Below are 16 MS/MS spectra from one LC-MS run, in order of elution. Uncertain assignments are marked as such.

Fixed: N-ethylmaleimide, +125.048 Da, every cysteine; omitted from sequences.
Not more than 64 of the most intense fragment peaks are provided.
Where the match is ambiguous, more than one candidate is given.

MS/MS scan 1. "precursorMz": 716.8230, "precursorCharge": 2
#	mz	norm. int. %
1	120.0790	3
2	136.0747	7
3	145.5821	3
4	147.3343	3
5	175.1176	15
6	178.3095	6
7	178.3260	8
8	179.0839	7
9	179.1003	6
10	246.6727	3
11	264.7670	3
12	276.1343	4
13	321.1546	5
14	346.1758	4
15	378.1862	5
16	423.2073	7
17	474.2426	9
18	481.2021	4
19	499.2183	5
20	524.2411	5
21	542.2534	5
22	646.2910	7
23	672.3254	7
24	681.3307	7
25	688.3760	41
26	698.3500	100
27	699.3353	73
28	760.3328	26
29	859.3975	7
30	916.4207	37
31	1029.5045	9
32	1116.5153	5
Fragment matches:
* 916.4207 = y11
* 760.3328 = y9
* 175.1176 = y1
* 474.2426 = y6
* 1029.5045 = y12
* 859.3975 = y10
* 646.2910 = y8
* 499.2183 = b6-H2O
Assignment: GDGSSLGVNGDAGGGGR 90%
Order taken from the database: G1-S5, G10-D11, A12-G16

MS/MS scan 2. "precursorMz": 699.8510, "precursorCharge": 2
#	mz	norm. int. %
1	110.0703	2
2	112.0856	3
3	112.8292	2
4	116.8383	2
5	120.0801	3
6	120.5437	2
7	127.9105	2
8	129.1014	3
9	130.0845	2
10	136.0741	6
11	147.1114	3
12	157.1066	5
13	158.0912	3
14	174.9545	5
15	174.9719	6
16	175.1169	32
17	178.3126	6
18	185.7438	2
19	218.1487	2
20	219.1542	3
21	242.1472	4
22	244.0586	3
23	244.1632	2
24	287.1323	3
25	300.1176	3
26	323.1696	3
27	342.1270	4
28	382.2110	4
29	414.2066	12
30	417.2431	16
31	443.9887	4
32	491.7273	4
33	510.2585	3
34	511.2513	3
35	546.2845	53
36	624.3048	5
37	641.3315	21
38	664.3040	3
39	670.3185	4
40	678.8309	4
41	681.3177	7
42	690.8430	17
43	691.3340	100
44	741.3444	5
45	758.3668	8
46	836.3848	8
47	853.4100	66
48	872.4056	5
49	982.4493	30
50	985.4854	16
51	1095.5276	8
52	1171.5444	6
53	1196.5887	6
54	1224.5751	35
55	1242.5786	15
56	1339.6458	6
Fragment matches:
* 691.3340 = prec-NH3++
* 853.4100 = b8
* 546.2845 = y4
* 1224.5751 = b11
* 175.1169 = y1
* 982.4493 = b9
* 641.3315 = b6
* 690.8430 = prec-H2O++
* 985.4854 = y8
* 417.2431 = y3
* 1242.5786 = y11
* 414.2066 = b4
* 1095.5276 = b10
* 836.3848 = b8-NH3
* 758.3668 = y6
* 1171.5444 = y10
* 157.1066 = y1-H2O
* 624.3048 = b6-NH3
* 872.4056 = y7
* 741.3444 = y6-NH3
* 342.1270 = int PDE
* 491.7273 = b9++
* 112.0856 = imm R-NH3
* 510.2585 = b5-NH3
* 287.1323 = y2-NH3
* 158.0912 = y1-NH3
Assignment: RAGELNPDELER 99%
Order taken from the database: G3-E4, P7-D8

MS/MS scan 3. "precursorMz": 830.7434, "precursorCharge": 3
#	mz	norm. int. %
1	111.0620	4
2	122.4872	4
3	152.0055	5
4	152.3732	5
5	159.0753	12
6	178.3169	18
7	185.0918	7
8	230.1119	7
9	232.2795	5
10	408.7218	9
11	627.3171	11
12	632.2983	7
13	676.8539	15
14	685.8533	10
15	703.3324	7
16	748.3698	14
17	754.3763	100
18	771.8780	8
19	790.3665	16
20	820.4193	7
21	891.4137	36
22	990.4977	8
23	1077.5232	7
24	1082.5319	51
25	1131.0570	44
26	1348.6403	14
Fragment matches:
* 754.3763 = b8
* 1082.5319 = y22++
* 1131.0570 = y23++
* 891.4137 = y9
* 790.3665 = y8
* 1348.6403 = y14
* 159.0753 = b2
* 990.4977 = y10
* 771.8780 = y16++
* 632.2983 = y6
* 703.3324 = y7
* 230.1119 = b3
* 1077.5232 = y11
* 185.0918 = int PS
Assignment: SAAPPSSRPPPPPSSSVTSAADEAAR 90%
Order taken from the database: S1-A2, P5-R8, P13-S15, A21-R26

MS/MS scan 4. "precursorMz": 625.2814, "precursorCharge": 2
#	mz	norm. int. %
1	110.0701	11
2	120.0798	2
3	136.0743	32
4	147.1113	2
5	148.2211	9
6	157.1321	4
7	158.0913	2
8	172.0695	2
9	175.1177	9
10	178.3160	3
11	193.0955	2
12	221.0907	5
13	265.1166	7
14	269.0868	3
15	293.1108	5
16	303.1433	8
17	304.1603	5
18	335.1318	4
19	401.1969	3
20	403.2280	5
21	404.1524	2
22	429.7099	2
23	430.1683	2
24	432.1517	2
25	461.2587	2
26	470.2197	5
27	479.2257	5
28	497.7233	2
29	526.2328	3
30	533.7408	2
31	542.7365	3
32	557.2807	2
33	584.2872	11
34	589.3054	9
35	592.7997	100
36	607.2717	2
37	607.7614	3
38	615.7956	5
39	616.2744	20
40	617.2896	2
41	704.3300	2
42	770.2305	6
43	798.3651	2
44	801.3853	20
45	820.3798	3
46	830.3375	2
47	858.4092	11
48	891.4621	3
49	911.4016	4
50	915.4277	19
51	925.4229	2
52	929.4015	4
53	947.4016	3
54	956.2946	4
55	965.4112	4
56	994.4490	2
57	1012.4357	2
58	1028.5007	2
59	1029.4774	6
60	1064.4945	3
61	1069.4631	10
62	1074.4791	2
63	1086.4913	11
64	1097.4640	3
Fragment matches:
* 136.0743 = imm Y
* 616.2744 = prec-H2O++
* 801.3853 = y6
* 915.4277 = y8
* 1086.4913 = y10
* 858.4092 = y7
* 1069.4631 = y10-NH3
* 589.3054 = y4
* 175.1177 = y1
* 1029.4774 = y9
* 304.1603 = y2
* 403.2280 = y3
* 221.0907 = b2
* 335.1318 = b3
* 401.1969 = y6++
* 172.0695 = int GN
* 158.0913 = y1-NH3
* 429.7099 = y7++
* 432.1517 = b5-NH3
* 1012.4357 = y9-NH3
* 704.3300 = y5
* 193.0955 = a2
Assignment: YGNGGPDWVER 99%
Order taken from the database: none

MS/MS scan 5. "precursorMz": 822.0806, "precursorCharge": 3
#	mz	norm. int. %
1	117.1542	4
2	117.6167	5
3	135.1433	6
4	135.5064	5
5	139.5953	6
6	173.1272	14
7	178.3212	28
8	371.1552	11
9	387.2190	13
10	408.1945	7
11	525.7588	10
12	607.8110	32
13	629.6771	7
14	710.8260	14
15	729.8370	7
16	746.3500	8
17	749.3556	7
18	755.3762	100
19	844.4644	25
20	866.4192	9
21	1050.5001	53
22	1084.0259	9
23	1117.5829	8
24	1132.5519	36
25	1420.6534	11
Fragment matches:
* 755.3762 = y22+++
* 1050.5001 = y10
* 1132.5519 = y22++
* 173.1272 = a2
* 710.8260 = y14++
* 371.1552 = int PSAD
* 1420.6534 = y14
* 525.7588 = y10++
* 1084.0259 = y21++
* 866.4192 = y8
* 746.3500 = y15++
Assignment: SIPPSIQIHAPSADPSSSTSQTQK 90%
Order taken from the database: S1-I2, P4-H9, P11-D14, P15-S16, S17-K24

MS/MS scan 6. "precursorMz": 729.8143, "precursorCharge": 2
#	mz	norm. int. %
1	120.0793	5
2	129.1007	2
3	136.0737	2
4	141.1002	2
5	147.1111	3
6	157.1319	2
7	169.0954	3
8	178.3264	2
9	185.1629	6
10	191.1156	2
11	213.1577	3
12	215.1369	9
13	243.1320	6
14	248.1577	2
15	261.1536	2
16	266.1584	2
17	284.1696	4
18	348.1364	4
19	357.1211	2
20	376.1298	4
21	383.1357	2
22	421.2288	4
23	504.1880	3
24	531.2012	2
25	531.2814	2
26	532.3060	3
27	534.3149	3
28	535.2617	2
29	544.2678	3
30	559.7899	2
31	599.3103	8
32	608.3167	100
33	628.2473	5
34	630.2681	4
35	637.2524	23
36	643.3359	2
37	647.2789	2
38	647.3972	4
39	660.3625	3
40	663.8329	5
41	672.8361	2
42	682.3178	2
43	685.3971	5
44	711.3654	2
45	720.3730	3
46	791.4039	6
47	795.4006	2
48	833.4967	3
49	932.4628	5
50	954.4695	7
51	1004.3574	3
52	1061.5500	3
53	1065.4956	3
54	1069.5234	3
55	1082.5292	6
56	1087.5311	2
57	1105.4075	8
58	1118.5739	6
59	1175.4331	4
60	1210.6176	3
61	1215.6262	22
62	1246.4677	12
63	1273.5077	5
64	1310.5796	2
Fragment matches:
* 1246.4677 = y10
* 185.1629 = a2
* 1175.4331 = y9
* 213.1577 = b2
* 147.1111 = y1
* 129.1007 = y1-H2O
Assignment: IVAGCCGVDEDK 90%
Order taken from the database: I1-V2, G4-D11

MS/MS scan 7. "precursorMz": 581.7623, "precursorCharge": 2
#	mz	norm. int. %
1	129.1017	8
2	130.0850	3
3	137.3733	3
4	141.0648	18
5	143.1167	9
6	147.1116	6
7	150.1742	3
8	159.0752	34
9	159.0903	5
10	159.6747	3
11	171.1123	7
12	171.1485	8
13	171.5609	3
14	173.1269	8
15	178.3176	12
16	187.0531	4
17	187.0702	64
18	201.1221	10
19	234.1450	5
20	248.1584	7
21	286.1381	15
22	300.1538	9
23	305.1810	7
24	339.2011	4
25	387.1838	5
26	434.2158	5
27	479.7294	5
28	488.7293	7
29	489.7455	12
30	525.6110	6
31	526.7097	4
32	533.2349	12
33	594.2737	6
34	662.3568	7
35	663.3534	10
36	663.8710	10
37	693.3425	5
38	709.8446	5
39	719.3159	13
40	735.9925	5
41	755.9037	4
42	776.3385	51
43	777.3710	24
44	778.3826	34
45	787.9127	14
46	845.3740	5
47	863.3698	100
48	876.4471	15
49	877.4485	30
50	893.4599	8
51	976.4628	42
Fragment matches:
* 863.3698 = y7
* 187.0702 = b2
* 776.3385 = y6
* 976.4628 = y8
* 159.0752 = a2
* 719.3159 = y5
* 533.2349 = y4
* 201.1221 = y2-NH3
* 300.1538 = b3
* 129.1017 = y1-H2O
* 305.1810 = y3
* 488.7293 = y8++
* 147.1116 = y1
* 387.1838 = b4
* 159.0903 = imm W
* 479.7294 = y8-H2O++
* 130.0850 = y1-NH3
Assignment: GELSGWCSAK 99%
Order taken from the database: G1-E2, S8-A9

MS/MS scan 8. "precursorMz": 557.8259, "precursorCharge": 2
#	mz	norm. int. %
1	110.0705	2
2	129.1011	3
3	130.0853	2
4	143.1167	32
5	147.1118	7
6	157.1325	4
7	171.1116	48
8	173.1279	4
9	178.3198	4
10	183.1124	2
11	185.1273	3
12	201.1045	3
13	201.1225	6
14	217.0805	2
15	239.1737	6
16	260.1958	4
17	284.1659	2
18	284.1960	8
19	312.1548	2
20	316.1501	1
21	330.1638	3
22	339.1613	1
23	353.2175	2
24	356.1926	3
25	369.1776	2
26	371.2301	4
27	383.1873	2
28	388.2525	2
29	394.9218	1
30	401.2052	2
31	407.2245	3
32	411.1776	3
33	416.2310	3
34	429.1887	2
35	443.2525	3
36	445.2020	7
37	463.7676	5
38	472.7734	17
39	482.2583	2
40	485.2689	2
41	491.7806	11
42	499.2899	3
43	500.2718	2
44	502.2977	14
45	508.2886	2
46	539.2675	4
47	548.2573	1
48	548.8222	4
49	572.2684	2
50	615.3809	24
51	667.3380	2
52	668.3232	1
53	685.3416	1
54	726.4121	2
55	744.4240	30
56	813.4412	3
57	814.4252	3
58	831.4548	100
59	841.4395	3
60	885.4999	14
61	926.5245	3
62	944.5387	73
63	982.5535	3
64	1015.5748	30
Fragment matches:
* 831.4548 = y7
* 944.5387 = y8
* 171.1116 = b2
* 143.1167 = a2
* 744.4240 = y6
* 1015.5748 = y9
* 615.3809 = y5
* 472.7734 = y8++
* 502.2977 = y4
* 284.1960 = b3
* 147.1118 = y1
* 201.1225 = int LS
* 463.7676 = y8-H2O++
* 260.1958 = y2
* 157.1325 = int AL-CO
* 173.1279 = int LS-CO
* 371.2301 = b4
* 548.8222 = prec-H2O++
* 499.2899 = y9-H2O++
* 926.5245 = y8-H2O
* 416.2310 = y7++
* 814.4252 = y7-NH3
* 185.1273 = int AL
* 129.1011 = y1-H2O
* 813.4412 = y7-H2O
* 407.2245 = y7-H2O++
* 356.1926 = int LNQ
* 330.1638 = int LSE
* 482.2583 = b5-H2O
* 312.1548 = int LSE-H2O
* 130.0853 = y1-NH3
* 388.2525 = y3
* 353.2175 = b4-H2O
* 217.0805 = int SE
* 500.2718 = b5
* 726.4121 = y6-H2O
* 183.1124 = int LS-H2O
* 401.2052 = int ALSE
* 508.2886 = y9++
* 485.2689 = y4-NH3
Assignment: VALSELNQLK 99%
Order taken from the database: none

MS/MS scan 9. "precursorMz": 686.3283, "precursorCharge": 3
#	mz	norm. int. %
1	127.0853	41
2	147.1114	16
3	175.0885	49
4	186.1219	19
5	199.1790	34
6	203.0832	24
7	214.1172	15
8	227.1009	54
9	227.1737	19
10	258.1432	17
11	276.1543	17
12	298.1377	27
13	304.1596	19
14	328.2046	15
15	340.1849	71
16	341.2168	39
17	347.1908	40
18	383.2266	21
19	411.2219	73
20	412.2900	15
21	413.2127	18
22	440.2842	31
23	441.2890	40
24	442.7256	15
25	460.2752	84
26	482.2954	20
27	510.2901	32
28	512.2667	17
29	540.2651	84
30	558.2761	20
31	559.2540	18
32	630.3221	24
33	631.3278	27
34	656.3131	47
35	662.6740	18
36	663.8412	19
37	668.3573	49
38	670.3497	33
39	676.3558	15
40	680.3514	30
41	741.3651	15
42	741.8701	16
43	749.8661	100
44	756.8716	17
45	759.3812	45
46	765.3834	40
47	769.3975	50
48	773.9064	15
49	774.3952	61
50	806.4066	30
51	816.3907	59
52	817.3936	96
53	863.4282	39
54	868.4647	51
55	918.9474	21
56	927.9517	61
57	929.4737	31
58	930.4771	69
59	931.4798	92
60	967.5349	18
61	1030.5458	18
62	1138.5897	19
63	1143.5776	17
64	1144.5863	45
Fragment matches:
* 749.8661 = y14++
* 927.9517 = y17++
* 868.4647 = y7
* 769.3975 = y6
* 175.0885 = a2
* 656.3131 = y5
* 863.4282 = y16++
* 806.4066 = y15++
* 203.0832 = b2
* 918.9474 = y17-H2O++
* 663.8412 = y12++
* 1138.5897 = y10
* 559.2540 = b5
* 413.2127 = y3
* 967.5349 = y8
* 258.1432 = y2-H2O
* 276.1543 = y2
* 147.1114 = y1
Assignment: AMENLGDTSGNVVLGWHEK 99%
Order taken from the database: A1-M2, G6-D7, T8-S9, G10-N11, G15-W16

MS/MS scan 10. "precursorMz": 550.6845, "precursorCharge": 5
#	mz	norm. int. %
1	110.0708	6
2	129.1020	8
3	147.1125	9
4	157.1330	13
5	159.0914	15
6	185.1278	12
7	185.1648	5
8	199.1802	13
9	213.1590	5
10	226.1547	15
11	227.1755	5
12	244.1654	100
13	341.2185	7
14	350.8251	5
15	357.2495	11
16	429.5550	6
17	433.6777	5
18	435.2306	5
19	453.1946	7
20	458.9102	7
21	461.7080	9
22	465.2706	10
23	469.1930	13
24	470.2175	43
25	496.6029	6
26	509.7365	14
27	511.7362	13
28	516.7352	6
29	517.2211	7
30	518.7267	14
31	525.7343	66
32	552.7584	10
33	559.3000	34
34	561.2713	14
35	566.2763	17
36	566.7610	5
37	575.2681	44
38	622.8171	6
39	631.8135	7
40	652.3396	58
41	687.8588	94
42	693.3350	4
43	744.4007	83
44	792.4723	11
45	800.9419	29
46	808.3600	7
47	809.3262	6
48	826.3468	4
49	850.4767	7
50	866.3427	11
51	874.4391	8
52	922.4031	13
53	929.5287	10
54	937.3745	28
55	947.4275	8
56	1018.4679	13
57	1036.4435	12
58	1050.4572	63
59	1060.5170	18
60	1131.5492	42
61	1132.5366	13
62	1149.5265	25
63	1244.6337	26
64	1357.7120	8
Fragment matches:
* 244.1654 = y2
* 687.8588 = y13++
* 744.4007 = y14++
* 525.7343 = b11++
* 1050.4572 = b11
* 652.3396 = y12++
* 575.2681 = b12++
* 559.3000 = y11++
* 800.9419 = y15++
* 1149.5265 = b12
* 159.0914 = imm W
* 226.1547 = y2-H2O
* 157.1330 = a2
* 199.1802 = int LI-CO
* 922.4031 = b10
* 185.1278 = b2
* 792.4723 = y8
* 357.2495 = y3
* 465.2706 = y9++
* 929.5287 = y9
* 147.1125 = y1
* 461.7080 = b10++
* 129.1020 = y1-H2O
* 631.8135 = b13++
* 808.3600 = b8
* 458.9102 = y13+++
* 850.4767 = y16++
* 453.1946 = b10-NH3++
* 517.2211 = b11-NH3++
* 341.2185 = int QVL
* 110.0708 = imm H
* 496.6029 = y14+++
* 566.7610 = b12-NH3++
* 435.2306 = y12+++
* 185.1648 = int VL-CO
* 213.1590 = int VL
* 227.1755 = int LI
* 693.3350 = b7
Assignment: IAENHGADGGQVLIAWGMHGGHAIIPK 99%
Order taken from the database: I1-A2, E3-A7, G17-M18, G20-I24

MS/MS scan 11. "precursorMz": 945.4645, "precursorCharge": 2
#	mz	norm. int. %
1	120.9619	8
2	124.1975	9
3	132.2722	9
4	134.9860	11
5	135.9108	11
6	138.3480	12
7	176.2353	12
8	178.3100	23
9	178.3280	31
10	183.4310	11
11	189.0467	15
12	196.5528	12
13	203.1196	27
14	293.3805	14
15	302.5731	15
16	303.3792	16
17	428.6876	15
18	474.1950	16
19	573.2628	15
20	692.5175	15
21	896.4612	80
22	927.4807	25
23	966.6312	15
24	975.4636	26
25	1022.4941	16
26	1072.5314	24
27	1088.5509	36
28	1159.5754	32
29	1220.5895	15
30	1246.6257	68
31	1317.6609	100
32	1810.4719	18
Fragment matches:
* 1317.6609 = y13
* 1246.6257 = y12
* 1088.5509 = y10
* 1159.5754 = y11
* 203.1196 = a2
* 975.4636 = y9
* 474.1950 = b4
* 573.2628 = b5
Assignment: MVENVASALDEASLTSPR 90%
Order taken from the database: M1-N4, D10-R18

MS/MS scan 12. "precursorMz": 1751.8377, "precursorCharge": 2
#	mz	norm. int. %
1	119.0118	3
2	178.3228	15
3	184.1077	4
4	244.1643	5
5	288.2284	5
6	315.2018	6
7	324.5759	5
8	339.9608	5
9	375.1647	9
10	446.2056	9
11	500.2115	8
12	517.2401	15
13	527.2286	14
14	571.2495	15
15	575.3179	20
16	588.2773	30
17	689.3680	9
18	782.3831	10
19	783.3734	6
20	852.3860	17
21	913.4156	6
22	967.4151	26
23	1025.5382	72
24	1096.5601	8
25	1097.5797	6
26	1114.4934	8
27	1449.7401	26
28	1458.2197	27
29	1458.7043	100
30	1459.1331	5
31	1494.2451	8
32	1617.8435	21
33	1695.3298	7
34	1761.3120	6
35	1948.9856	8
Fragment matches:
* 1025.5382 = y10
* 588.2773 = b6
* 1458.2197 = y29++
* 1449.7401 = y15
* 1617.8435 = y17
* 575.3179 = y5
* 571.2495 = b6-NH3
* 517.2401 = b5
* 527.2286 = int PPMSN
* 782.3831 = b8
* 446.2056 = b4
* 375.1647 = b3
* 689.3680 = y6
* 500.2115 = b5-NH3
* 1114.4934 = b11
* 1948.9856 = y20
* 1096.5601 = y11
* 913.4156 = b9
* 315.2018 = y3
* 244.1643 = y2
* 184.1077 = a2
Assignment: NPYAAAPPMSNPLDDPYAPAPGQAAPPAANPYAPK 90%
Order taken from the database: N1-Y3, S10-N11, P12-D15, P16-A18, P19-A20, P21-A24, P26-A29, P31-Y32, P34-K35

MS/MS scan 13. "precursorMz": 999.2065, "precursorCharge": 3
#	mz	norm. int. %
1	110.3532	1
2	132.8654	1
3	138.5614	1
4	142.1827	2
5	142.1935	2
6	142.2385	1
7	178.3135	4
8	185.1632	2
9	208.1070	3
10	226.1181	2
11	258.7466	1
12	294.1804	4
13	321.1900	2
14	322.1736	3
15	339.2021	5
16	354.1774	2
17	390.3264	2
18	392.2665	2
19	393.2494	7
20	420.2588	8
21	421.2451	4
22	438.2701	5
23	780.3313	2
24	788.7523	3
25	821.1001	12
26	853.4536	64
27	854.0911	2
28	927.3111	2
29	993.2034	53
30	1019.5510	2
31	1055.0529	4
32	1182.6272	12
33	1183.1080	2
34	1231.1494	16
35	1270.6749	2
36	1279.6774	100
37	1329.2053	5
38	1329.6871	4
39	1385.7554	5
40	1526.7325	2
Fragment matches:
* 1279.6774 = y27++
* 993.2034 = prec-H2O+++
* 1231.1494 = y26++
* 1182.6272 = y25++
* 420.2588 = b4-H2O
* 438.2701 = b4
* 1329.2053 = y28++
* 339.2021 = b3
* 1385.7554 = y29++
* 294.1804 = int VPP
* 421.2451 = b4-NH3
* 1055.0529 = y22++
* 208.1070 = b2-H2O
* 322.1736 = b3-NH3
* 1270.6749 = y27-H2O++
* 226.1181 = b2
* 321.1900 = b3-H2O
* 1019.5510 = y21++
Assignment: QPIVPPPSAASPALGGLSASAASWRPVSAPR 60%

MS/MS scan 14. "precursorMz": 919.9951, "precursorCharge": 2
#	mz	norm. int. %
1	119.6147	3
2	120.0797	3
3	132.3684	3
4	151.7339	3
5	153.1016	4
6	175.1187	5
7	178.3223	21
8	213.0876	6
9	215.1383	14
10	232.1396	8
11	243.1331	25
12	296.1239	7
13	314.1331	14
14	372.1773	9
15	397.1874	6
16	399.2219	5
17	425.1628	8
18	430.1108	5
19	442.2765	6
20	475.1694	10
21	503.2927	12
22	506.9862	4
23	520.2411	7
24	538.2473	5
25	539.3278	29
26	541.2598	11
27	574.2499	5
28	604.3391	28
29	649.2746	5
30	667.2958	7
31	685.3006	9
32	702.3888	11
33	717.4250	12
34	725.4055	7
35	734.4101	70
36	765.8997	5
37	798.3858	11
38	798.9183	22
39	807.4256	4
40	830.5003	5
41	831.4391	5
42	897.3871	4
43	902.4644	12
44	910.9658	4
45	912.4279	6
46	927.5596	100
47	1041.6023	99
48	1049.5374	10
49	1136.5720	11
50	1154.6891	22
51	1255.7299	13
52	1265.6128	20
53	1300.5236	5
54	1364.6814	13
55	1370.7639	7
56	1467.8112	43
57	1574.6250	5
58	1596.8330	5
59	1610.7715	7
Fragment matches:
* 927.5596 = y8
* 1041.6023 = y9
* 734.4101 = y13++
* 1467.8112 = y13
* 604.3391 = y5
* 243.1331 = b2
* 1154.6891 = y10
* 314.1331 = int PDT
* 215.1383 = a2
* 1255.7299 = y11
* 503.2927 = y4
* 717.4250 = y6
* 798.3858 = b7
* 541.2598 = int PDTIN
* 685.3006 = b6
* 372.1773 = b3
* 1370.7639 = y12
* 667.2958 = b6-H2O
* 725.4055 = y13-H2O++
* 296.1239 = int PDT-H2O
* 912.4279 = b8
* 213.0876 = int PD
* 830.5003 = y7
* 175.1187 = y1
Assignment: LEEPDTINPLLTSIQR 99%
Order taken from the database: L1-E2, S13-Q15

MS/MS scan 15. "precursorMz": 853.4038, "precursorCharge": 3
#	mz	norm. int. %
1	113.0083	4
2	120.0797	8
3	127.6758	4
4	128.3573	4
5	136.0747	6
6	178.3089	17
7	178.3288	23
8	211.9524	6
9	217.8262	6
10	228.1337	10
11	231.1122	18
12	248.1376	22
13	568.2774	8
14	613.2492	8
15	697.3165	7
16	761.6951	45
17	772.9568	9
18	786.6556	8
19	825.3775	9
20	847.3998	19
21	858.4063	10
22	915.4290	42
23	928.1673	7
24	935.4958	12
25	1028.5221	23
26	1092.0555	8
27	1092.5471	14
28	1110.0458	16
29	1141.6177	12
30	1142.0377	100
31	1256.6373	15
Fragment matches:
* 1142.0377 = y21++
* 761.6951 = y21+++
* 915.4290 = y8
* 1028.5221 = y9
* 248.1376 = a2
* 847.3998 = prec-H2O+++
* 1110.0458 = y21-CH4SO++
* 1256.6373 = y11
* 1141.6177 = y10
* 858.4063 = y7
* 825.3775 = b8-H2O
* 120.0797 = imm F
Assignment: QFPEGANVEQAMDILGQM[+15.9949]DAHIK 90%
Order taken from the database: Q1-F2, P3-M12, Q17-K23

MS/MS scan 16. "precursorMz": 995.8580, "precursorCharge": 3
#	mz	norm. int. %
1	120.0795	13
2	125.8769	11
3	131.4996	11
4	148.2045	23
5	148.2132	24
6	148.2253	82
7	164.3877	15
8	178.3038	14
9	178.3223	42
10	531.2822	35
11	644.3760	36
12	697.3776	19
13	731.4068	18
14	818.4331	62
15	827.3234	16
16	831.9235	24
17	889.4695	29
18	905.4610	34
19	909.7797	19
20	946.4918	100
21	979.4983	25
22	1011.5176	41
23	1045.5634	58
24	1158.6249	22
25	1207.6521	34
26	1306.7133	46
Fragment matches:
* 946.4918 = y10
* 818.4331 = y8
* 1045.5634 = y11
* 1306.7133 = b13
* 1011.5176 = b10
* 644.3760 = y6
* 1207.6521 = b12
* 905.4610 = b18-H2O++
* 889.4695 = y9
* 979.4983 = y20-NH3++
* 831.9235 = b17-H2O++
* 1158.6249 = y12
* 697.3776 = b14++
* 731.4068 = y7
* 120.0795 = imm F
Assignment: VVVGAHIDGYPVVSGETFIVGASSPITGTR 90%
Order taken from the database: V1-Y10, P11-V12, G15-F18, P25-R30

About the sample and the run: The study covers Yarrowia lipolytica and Rhodotorula toruloides. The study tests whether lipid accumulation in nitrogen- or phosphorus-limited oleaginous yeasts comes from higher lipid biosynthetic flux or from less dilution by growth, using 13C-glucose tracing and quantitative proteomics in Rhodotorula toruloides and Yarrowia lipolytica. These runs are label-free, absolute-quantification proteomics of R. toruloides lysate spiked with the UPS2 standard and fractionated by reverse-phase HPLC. Sample details: strain: IFO0880; material: cells; method: label-free data-dependent acquisition, Orbitrap Fusion Lumos. Digested with trypsin. Acquired with HCD fragmentation.